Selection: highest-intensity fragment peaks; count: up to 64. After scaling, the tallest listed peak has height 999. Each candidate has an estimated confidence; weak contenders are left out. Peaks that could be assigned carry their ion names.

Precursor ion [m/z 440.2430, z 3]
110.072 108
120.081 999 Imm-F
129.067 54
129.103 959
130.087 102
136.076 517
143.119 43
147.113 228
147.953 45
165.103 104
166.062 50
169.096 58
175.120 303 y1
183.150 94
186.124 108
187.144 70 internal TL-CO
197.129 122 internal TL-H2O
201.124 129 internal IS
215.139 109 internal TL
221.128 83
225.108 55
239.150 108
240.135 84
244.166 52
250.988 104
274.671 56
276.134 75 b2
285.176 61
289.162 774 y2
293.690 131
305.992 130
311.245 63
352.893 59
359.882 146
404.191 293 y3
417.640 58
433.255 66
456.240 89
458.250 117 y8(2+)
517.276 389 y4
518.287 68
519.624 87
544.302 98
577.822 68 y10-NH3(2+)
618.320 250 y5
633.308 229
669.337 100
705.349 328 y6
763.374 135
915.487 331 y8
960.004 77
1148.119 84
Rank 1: FQKPISTLDNR (99%)
Modified residues: none | Precursor mass error: +2.3 ppm | From protein: DnaJ homolog subfamily A member 1 (DNAJA1, P31689) | Residues: 273-283

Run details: Sample from Homo sapiens. Fragmentation method: HCD.